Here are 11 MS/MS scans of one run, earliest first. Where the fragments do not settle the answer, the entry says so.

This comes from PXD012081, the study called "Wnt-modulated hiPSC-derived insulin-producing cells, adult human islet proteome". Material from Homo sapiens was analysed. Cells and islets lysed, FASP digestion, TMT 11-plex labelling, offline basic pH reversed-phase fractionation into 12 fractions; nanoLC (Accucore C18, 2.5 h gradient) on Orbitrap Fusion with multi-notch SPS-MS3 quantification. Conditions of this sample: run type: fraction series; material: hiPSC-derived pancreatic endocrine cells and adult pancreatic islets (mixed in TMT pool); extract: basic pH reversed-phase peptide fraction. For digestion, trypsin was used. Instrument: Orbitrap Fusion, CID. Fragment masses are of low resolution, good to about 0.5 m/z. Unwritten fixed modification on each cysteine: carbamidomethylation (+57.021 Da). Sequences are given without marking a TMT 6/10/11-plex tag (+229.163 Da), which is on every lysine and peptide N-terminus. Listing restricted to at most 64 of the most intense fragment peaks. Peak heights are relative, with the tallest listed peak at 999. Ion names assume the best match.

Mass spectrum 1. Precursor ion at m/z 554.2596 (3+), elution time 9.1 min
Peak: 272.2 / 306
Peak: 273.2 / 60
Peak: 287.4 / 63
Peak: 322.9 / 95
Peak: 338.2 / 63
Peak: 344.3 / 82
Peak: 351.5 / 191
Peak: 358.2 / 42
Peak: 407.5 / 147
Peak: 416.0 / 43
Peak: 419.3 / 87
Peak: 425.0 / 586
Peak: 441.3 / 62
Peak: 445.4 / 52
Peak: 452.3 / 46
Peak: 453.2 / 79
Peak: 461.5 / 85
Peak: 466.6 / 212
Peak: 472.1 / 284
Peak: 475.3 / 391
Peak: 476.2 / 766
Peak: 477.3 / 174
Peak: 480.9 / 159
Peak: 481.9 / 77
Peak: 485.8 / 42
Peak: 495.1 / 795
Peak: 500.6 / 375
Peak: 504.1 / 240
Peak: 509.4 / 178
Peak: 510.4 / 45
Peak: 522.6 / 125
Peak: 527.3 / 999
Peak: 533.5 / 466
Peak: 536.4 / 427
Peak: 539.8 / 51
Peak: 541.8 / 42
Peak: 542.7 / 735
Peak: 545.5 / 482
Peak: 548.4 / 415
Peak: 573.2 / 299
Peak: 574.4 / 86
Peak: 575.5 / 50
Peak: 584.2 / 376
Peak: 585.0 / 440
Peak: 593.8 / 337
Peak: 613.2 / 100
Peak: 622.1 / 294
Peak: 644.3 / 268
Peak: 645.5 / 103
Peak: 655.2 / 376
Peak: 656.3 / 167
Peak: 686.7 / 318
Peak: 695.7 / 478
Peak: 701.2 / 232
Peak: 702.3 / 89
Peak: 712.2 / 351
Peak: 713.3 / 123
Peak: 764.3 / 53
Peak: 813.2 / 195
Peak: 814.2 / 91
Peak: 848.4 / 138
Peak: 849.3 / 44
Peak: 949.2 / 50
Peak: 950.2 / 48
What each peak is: 272.2 = y2 +PR | 655.2 = y5 +YGM(+31.99) | 712.2 = y6 +G | 813.2 = y7 +T | 407.5 = y7^2 | 480.9 = y8^2 +M(+15.99) | 509.4 = y9^2 +G | 358.2 = b2 +GA | 573.2 = b4 +SQ | 644.3 = b5 +A | 701.2 = b6 +G | 848.4 = b7 +M(+15.99) | 425.0 = b7^2 | 475.3 = b8^2 +T | 695.7 = b12^2 | 548.4 = parent-H2O^3 | 574.4 = b4 iso1 | 645.5 = b5 iso1 | 656.3 = y5 iso1 | 702.3 = b6 iso1 | 713.3 = y6 iso1 | 814.2 = y7 iso1 | 849.3 = b7 iso1
Best match: GASQAGM(+15.99)TGYGM(+31.99)PR
Confidence: probable
Other candidates: none
Precursor neutral mass: 1659.757 Da

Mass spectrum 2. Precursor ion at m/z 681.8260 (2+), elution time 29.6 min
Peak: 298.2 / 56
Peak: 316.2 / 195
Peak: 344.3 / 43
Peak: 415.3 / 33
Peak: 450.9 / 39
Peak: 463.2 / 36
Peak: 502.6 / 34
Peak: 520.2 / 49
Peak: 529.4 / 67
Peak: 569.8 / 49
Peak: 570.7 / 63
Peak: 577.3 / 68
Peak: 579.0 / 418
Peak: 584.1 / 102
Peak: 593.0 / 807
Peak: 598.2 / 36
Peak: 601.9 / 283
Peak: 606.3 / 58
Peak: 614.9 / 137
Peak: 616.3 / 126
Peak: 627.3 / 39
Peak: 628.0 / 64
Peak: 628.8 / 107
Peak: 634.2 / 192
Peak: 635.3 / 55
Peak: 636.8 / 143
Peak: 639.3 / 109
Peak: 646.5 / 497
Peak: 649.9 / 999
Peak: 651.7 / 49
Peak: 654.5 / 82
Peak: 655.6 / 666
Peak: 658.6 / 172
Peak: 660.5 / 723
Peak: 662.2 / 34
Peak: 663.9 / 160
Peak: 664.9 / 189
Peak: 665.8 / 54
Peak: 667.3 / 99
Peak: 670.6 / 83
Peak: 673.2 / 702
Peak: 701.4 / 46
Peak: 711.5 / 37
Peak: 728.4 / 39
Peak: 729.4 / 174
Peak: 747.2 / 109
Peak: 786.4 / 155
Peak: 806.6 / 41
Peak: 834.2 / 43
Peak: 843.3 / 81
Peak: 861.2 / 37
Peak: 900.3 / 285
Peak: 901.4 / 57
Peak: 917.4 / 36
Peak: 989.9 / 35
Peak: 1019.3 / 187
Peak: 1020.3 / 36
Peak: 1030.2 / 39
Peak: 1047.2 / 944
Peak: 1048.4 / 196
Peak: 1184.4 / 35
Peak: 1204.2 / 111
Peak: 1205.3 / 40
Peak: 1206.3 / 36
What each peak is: 463.2 = y3 +FHC | 520.2 = y4 +G | 577.3 = y5 +G | 634.2 = y6 +G | 747.2 = y7 +L | 834.2 = y8 +S | 1019.3 = y10 +AN | 344.3 = b1 +N | 415.3 = b2 +A | 529.4 = b3 +N | 616.3 = b4 +S | 729.4 = b5 +L | 786.4 = b6 +G | 843.3 = b7 +G | 593.0 = b10^2 +GFH | 598.2 = b4-H2O | 711.5 = b5-H2O | 316.2 = a1 | 701.4 = a5 | 673.2 = parent-H2O^2 | 635.3 = y6 iso1 | 1020.3 = y10 iso1
Best match: NANSLGGGFHC
Confidence: confident
Other candidates: none
Organism: Homo sapiens
Precursor neutral mass: 1361.637 Da

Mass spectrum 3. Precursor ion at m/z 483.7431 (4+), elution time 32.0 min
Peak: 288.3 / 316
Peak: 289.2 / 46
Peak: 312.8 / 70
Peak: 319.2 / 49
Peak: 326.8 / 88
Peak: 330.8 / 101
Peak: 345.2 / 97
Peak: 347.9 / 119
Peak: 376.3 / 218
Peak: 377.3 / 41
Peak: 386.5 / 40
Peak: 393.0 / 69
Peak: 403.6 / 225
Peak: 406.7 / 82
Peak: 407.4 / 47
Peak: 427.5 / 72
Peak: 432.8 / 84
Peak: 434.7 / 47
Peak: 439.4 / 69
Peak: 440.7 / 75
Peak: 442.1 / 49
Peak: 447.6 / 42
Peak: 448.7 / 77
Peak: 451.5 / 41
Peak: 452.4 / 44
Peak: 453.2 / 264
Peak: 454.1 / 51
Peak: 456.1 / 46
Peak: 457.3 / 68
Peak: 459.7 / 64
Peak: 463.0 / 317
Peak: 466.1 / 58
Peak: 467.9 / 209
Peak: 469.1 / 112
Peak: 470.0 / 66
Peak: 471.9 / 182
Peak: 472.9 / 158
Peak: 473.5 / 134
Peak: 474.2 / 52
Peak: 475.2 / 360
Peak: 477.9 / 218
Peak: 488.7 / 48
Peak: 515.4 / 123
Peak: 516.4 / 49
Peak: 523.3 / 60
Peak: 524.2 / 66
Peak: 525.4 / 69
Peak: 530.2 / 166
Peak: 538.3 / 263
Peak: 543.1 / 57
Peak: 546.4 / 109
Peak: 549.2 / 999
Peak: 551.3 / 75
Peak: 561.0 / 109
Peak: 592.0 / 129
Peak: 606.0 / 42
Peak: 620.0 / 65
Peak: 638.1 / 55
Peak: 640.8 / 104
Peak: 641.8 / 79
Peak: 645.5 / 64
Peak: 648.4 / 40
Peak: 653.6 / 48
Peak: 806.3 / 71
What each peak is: 288.3 = y2 +LR | 347.9 = y6^2 | 561.0 = y10^2 | 640.8 = y11^2 +C | 473.5 = y12^3 +H | 530.2 = y14^3 +GL | 345.2 = b1 +N(+0.98) | 515.4 = b3 +GL | 326.8 = b4^2 +H | 406.7 = b5^2 +C | 432.8 = b10^3 | 549.2 = b13^3 +PHD | 516.4 = b3 iso1
Best match: N(+0.98)GLHCAFAHGPHDLR
Confidence: confident
Other candidates: none
Organism: Homo sapiens
Precursor neutral mass: 1930.943 Da

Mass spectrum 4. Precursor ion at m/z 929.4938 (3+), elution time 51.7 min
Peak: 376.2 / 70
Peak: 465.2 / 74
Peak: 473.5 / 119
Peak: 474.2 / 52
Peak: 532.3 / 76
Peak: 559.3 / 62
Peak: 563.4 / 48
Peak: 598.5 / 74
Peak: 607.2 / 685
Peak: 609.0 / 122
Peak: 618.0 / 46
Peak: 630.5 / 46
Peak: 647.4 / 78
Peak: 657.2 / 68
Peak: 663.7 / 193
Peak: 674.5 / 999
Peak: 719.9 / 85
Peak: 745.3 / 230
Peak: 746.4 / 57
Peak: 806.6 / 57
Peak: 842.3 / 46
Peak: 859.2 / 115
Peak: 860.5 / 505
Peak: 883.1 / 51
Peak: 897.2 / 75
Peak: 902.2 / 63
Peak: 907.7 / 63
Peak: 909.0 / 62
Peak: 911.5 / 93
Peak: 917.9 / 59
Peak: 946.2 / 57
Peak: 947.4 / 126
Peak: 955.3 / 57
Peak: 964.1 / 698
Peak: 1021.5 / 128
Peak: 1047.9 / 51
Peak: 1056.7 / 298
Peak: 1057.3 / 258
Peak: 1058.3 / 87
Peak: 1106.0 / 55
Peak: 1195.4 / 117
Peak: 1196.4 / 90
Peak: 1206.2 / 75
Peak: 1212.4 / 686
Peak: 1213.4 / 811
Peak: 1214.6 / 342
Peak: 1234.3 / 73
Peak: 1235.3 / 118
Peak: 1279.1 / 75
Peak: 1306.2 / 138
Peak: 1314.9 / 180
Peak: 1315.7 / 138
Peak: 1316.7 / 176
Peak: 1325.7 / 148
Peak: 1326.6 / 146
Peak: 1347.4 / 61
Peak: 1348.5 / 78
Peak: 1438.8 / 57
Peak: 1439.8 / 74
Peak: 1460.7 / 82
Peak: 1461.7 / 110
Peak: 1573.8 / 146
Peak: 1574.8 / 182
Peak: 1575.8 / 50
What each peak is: 376.2 = y1 +K | 532.3 = y2 +R | 1212.4 = y8 | 607.2 = y8^2 | 1325.7 = y9 +I | 663.7 = y9^2 | 1438.8 = y10 +I | 719.9 = y10^2 | 964.1 = y14^2 | 1057.3 = y16^2 +AN(+0.98) | 559.3 = b3 +NTN | 860.5 = b6 +DAN(+0.98) | 947.4 = b7 +S | 1235.3 = b9 +CQ | 1348.5 = b10 +I | 1461.7 = b11 +I | 1574.8 = b12 +I | 1206.2 = b19^2 | 657.2 = b4-NH3 | 842.3 = b6-H2O | 674.5 = b10^2 or b4 | 745.3 = b5 or y4 | 1021.5 = y15^2 or b16^2 | 1326.6 = y9 iso1 | 1575.8 = b12 iso1
Best match: NTNDAN(+0.98)SCQIIIPQNQVNRK
Confidence: possible
Other candidates: NTNDANSCQIIIPQNQVN(+0.98)RK - unlikely
Precursor neutral mass: 2785.460 Da

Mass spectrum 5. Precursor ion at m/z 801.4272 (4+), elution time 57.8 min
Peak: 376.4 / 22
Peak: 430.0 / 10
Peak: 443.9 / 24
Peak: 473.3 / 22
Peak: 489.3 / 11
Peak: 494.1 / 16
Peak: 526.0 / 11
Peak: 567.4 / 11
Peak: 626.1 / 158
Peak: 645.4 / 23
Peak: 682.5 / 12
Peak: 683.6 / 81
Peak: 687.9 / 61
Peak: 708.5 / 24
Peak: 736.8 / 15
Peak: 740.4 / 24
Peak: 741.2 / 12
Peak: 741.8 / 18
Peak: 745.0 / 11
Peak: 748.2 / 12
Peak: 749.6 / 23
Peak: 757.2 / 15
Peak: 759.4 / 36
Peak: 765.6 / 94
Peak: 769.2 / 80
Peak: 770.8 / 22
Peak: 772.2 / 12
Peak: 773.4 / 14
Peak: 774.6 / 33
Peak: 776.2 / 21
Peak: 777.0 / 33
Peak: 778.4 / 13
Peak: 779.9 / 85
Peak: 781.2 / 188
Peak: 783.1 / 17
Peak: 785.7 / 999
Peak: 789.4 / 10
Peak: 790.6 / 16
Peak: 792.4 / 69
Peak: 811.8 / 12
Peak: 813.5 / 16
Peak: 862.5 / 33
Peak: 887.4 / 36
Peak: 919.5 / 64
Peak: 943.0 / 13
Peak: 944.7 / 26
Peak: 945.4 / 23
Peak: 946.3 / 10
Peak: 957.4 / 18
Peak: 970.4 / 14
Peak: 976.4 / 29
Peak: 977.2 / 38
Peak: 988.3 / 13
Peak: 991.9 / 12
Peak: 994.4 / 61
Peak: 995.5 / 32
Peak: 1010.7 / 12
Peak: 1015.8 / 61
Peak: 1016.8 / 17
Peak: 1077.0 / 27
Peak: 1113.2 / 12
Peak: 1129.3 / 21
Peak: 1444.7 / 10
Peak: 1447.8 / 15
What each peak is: 376.4 = y1 +K | 765.6 = y4 +PYE | 626.1 = y6^2 +KQ | 976.4 = y13^2 | 443.9 = b4^2
Best match: KLGEM(+15.99)W(+31.99)NNTAADDKQPYEK
Confidence: probable
Other candidates: none
Organism: Homo sapiens
Precursor neutral mass: 3201.680 Da

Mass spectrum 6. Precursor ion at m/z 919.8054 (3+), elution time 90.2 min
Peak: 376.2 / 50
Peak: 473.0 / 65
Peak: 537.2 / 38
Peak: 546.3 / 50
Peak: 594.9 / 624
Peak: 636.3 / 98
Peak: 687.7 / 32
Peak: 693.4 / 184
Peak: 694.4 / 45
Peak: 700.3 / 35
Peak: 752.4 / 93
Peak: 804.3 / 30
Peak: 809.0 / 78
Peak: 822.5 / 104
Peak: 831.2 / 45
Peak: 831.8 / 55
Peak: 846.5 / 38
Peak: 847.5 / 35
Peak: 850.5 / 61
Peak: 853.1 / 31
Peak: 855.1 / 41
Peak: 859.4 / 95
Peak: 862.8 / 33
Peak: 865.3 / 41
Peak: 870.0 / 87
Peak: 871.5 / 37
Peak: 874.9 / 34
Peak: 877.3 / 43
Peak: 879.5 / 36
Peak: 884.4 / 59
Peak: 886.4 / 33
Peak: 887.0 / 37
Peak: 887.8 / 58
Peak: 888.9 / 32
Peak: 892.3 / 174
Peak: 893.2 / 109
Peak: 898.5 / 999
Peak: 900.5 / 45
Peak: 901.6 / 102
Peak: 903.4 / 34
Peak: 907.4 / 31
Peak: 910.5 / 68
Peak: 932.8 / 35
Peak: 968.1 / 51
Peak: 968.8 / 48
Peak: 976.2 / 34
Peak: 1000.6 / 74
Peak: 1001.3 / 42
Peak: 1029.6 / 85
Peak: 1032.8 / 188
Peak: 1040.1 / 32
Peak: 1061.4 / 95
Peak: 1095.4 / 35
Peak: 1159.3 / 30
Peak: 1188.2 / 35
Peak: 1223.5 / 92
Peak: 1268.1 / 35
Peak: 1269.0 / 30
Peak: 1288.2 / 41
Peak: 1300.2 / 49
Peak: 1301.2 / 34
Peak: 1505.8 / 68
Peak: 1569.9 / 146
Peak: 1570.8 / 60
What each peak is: 376.2 = y1 +K | 636.3 = y3 +PY | 693.4 = y4 +G | 822.5 = y5 +E | 1569.9 = y12 | 907.4 = y14^2 +EN(+0.98) | 537.2 = b8^2 | 594.9 = b9^2 +N(+0.98) | 687.7 = b11^2 +SV | 752.4 = b12^2 +E | 809.0 = b13^2 +L | 859.4 = b14^2 +T | 932.8 = b15^2 +M(+15.99) | 1032.8 = b17^2 +AE | 1061.4 = b18^2 +G | 804.3 = y5-H2O | 898.5 = y14-H2O^2 | 694.4 = y4 iso1 | 1570.8 = y12 iso1
Best match: LSVSGRDEN(+0.98)SVELTM(+15.99)AEGPYK
Confidence: confident
Other candidates: none
Organism: Homo sapiens
Precursor neutral mass: 2756.394 Da

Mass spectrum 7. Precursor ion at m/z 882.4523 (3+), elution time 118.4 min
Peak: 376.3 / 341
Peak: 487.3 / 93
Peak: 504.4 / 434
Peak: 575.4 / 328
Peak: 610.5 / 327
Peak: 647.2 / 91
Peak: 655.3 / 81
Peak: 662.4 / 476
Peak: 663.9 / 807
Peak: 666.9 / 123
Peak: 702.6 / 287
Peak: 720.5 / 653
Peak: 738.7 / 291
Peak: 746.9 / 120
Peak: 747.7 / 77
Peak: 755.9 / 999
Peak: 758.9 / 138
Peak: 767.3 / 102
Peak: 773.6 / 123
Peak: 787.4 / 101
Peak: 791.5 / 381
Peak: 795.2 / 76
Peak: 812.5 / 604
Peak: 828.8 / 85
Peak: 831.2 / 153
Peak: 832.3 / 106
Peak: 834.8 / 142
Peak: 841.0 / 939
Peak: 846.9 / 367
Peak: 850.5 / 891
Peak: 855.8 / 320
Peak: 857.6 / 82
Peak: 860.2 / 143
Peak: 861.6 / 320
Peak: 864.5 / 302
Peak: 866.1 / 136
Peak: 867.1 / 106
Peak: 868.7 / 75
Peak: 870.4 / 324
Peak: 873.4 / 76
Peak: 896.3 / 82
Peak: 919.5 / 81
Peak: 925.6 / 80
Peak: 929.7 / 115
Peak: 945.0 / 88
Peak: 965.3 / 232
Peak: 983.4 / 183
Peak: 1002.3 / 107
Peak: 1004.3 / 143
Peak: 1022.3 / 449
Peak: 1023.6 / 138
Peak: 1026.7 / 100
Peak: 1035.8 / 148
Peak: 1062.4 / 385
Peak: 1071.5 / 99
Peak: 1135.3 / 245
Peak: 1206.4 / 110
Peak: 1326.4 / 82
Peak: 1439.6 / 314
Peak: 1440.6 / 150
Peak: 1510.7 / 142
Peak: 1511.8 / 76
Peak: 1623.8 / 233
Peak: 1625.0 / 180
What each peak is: 376.3 = y1 +K | 504.4 = y2 +Q | 575.4 = y3 +A | 662.4 = y4 +S | 791.5 = y5 +E | 663.9 = b10^2 | 1439.6 = b11 +I | 720.5 = b11^2 | 1510.7 = b12 +A | 755.9 = b12^2 | 1623.8 = b13 +I | 812.5 = b13^2 | 841.0 = b14^2 +G | 1035.8 = b18^2 | 487.3 = y2-NH3 | 746.9 = b12-H2O^2 | 983.4 = b17-H2O^2 | 1071.5 = b19^2 or a8 | 1440.6 = b11 iso1 | 1511.8 = b12 iso1 | 1625.0 = b13 iso1
Best match: SFCSM(+31.99)AGPNLIAIGSSESAQK
Confidence: likely
Other candidates: none
Precursor neutral mass: 2644.335 Da

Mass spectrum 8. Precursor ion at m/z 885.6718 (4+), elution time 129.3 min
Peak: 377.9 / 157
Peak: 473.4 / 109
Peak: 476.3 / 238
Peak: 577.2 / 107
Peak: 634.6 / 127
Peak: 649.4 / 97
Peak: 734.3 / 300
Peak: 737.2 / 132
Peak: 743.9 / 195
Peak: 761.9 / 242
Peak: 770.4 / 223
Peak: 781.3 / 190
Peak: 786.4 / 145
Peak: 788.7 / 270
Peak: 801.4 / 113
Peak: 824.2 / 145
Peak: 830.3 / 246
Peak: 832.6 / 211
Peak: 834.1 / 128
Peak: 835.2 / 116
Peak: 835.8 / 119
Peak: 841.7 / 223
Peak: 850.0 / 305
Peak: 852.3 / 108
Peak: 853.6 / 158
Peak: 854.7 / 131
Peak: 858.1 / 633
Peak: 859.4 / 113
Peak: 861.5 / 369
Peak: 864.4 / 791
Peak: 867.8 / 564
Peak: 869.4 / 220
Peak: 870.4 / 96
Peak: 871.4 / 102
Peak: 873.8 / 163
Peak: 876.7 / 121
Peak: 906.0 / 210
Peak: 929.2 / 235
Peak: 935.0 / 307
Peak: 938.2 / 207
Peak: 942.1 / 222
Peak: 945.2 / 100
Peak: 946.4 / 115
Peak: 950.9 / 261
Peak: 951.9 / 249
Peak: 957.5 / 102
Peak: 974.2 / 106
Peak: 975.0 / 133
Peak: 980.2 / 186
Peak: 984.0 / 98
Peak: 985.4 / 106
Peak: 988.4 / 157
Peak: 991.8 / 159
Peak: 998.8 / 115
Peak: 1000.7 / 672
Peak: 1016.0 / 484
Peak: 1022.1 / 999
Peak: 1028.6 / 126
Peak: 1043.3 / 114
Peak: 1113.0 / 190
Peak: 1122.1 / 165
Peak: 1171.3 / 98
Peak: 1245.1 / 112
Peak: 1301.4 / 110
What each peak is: 476.3 = y4 | 577.2 = y5 +T | 737.2 = y6 +C | 770.4 = y13^2 | 377.9 = b4^2 | 950.9 = b14^2 | 1000.7 = b15^2 +V | 1171.3 = b18^2 +PED | 1245.1 = b19^2 +F | 1301.4 = b20^2 +L | 867.8 = b20^3 | 935.0 = b22^3 +NS | 1022.1 = b24^3 +CT | 988.4 = b6 or b23^3
Best match: RRPDHPDFDASTLYVPEDFLNSCTP(+15.99)GMR as its M+1 isotope
Confidence: possible
Other candidates: RRPDHPDFDASTLYVPEDFLNSCTPGM(+15.99)R as its M+1 isotope - unlikely
Organism: Homo sapiens
Precursor neutral mass: 3538.658 Da (M+1 peak)

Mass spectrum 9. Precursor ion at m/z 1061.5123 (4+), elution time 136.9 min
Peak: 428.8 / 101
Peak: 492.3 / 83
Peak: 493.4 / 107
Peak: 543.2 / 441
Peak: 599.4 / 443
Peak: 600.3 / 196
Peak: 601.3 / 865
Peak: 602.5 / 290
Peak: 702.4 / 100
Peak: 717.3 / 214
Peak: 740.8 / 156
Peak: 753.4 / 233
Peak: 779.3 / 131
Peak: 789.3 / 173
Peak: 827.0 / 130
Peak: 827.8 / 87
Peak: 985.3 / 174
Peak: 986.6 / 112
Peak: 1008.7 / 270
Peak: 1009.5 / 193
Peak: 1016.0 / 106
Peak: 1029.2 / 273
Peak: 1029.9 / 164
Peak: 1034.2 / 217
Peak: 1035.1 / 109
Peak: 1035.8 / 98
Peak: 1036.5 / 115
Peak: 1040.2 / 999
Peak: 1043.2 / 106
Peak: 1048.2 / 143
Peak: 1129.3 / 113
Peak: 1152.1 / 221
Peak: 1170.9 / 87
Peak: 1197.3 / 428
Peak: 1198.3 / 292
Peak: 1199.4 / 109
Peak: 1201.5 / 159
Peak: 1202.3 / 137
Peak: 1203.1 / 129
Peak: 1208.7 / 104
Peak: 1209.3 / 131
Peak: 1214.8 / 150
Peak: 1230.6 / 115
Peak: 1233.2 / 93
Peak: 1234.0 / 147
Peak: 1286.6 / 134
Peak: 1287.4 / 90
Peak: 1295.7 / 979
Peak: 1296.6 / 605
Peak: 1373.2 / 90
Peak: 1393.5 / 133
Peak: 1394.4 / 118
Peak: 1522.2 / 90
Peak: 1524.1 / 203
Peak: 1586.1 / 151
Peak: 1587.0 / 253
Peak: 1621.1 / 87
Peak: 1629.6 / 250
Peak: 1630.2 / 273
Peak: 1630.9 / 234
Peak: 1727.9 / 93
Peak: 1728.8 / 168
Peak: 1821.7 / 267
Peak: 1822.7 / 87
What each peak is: 601.3 = y4 | 702.4 = y5 +T | 789.3 = y6 +S | 985.3 = y8 +PV | 1201.5 = y10 +ES | 827.0 = y15^2 | 1043.2 = y19^2 | 1524.1 = y28^2 | 428.8 = b5^2 | 543.2 = b7^2 +VE | 1197.3 = b8 +I | 599.4 = b8^2 | 740.8 = b11^2 +PGQ(+0.98) | 1035.8 = b16^2 | 1230.6 = b20^2 | 1295.7 = b21^2 +M | 1586.1 = b27^2 | 1629.6 = b28^2 +S | 1727.9 = b30^2 +PV | 1821.7 = b32^2 +ST | 1170.9 = b19-H2O^2 | 1373.2 = b23^2 or y25-H2O^2 | 602.5 = y4 iso1 | 1198.3 = b8 iso1 | 1202.3 = y10 iso1
Best match: THLCDVEIPGQ(+0.98)GPM(+15.99)CESNSTMPGPSLESPVSTPAGK
Confidence: unlikely
Other candidates: THLCDVEIPGQGPM(+15.99)CESN(+0.98)STMPGPSLESPVSTPAGK - unlikely; THLCDVEIP(+15.99)GQGPMCESN(+0.98)STMPGPSLESPVSTPAGK - unlikely
Precursor neutral mass: 4242.020 Da

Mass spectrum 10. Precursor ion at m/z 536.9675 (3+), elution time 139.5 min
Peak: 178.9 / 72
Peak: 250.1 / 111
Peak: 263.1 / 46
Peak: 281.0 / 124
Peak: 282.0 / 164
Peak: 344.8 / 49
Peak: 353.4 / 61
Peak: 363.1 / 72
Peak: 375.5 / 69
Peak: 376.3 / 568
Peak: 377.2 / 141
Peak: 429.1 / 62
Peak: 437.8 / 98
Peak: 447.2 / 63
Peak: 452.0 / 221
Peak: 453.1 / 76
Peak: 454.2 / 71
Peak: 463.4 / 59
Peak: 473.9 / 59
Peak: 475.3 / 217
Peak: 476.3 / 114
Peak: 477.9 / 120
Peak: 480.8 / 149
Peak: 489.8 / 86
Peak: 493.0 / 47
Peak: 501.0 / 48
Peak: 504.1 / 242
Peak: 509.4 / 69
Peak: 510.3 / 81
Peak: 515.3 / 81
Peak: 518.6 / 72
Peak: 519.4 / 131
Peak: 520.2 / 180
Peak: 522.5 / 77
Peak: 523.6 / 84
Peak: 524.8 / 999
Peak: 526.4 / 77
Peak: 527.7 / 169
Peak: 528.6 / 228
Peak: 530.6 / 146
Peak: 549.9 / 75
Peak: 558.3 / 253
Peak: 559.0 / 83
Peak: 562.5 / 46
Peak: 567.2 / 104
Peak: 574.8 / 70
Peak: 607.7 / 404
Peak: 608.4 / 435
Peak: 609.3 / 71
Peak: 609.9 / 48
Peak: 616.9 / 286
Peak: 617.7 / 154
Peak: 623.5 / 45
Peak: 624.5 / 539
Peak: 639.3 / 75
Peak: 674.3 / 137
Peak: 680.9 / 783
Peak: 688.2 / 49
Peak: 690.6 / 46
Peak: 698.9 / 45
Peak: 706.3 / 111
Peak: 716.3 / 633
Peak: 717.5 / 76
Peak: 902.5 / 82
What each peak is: 376.3 = y1 +K | 475.3 = y2 +V | 562.5 = y3 +S | 282.0 = y3^2 | 706.3 = y5 +GS | 716.3 = b3 +WNW | 902.5 = b4 +W | 452.0 = b4^2 | 567.2 = b7^2 +GSS | 616.9 = b8^2 +V | 437.8 = y6-H2O^2 | 558.3 = b7-H2O^2 | 607.7 = b8-H2O^2 | 377.2 = y1 iso1 | 717.5 = b3 iso1
Best match: WNWWGSSVK as its M+1 isotope
Confidence: probable
Other candidates: none
Organism: Homo sapiens
Precursor neutral mass: 1607.881 Da (M+1 peak)

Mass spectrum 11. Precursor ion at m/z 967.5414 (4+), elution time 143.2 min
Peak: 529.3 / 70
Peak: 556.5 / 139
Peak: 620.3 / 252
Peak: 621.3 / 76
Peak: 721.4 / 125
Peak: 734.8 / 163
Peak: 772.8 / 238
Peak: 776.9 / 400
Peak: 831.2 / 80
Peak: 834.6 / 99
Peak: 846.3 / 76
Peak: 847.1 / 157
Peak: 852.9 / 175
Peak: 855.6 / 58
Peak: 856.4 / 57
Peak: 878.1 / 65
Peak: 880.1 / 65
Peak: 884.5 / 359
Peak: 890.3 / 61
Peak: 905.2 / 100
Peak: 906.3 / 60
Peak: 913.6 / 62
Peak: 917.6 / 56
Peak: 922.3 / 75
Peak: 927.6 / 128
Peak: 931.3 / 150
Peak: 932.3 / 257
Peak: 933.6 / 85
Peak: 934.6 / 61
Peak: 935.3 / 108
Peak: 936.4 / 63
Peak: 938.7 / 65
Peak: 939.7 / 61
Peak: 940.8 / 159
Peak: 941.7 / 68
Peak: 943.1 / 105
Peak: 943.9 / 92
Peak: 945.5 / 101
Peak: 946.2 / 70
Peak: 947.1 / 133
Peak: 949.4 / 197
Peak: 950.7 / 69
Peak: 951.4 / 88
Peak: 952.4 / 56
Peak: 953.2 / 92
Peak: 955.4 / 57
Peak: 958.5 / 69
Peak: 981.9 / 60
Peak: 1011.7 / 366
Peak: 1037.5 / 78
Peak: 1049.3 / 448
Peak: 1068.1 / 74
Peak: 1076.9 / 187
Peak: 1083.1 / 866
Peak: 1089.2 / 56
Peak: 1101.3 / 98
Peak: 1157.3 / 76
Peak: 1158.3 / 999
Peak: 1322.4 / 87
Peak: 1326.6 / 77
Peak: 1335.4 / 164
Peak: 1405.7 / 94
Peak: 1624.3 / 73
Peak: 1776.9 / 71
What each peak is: 620.3 = y3 +PM(+15.99)K | 721.4 = y4 +T | 834.6 = y5 +I | 776.9 = y12^2 | 1037.5 = b12^2 | 734.8 = b13^3 +Q | 1158.3 = b14^2 +I | 772.8 = b14^3 | 933.6 = b19^3 | 1011.7 = b21^3 +YA | 1049.3 = b22^3 +I | 1083.1 = b23^3 +T | 621.3 = y3 iso1
Best match: KPKNEN(+0.98)PVDYTVQIPPSTTYAITPM(+15.99)K as its M+1 isotope
Confidence: unlikely
Other candidates: KPKN(+0.98)ENPVDYTVQIPPSTTYAITPM(+15.99)K as its M+1 isotope - unlikely; KPKNENPVDYTVQ(+0.98)IPPSTTYAITPM(+15.99)K as its M+1 isotope - unlikely
Precursor neutral mass: 3866.136 Da (M+1 peak)